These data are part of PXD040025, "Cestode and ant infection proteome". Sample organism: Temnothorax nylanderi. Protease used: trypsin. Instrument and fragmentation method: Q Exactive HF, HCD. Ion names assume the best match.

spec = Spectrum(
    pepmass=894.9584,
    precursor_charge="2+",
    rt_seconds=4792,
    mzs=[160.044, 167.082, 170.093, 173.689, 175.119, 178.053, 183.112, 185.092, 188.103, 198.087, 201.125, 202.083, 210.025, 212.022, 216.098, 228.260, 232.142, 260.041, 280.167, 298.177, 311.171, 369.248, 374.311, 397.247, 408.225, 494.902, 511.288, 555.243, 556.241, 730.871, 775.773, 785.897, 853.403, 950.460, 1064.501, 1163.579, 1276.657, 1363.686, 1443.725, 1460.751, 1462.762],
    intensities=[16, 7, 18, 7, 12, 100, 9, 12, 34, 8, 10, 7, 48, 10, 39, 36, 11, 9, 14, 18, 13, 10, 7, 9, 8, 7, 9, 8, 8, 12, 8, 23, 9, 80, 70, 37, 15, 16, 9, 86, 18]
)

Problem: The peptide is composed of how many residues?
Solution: It has 16 residues.

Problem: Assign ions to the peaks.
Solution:
1460.751 → y13
950.460 → y8
1064.501 → y9
216.098 → int(SQ)
1163.579 → y10
188.103 → int(SQ-CO)
785.897 → y14-H2O++
298.177 → int(PSL)
1363.686 → y12
1276.657 → y11
280.167 → int(PSL-H2O)
311.171 → b3-H2O
185.092 → int(PS)
730.871 → y13++
175.119 → y1
232.142 → y2
201.125 → b2
183.112 → b2-H2O
1443.725 → y13-NH3
511.288 → int(PSLVN)
397.247 → int(PSLV)
853.403 → y7
408.225 → b4-H2O
198.087 → int(SQ-H2O)
167.082 → int(PS-H2O)

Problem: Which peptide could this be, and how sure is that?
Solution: ISQPSLVNPSLYEEGR
Est. probability: 99%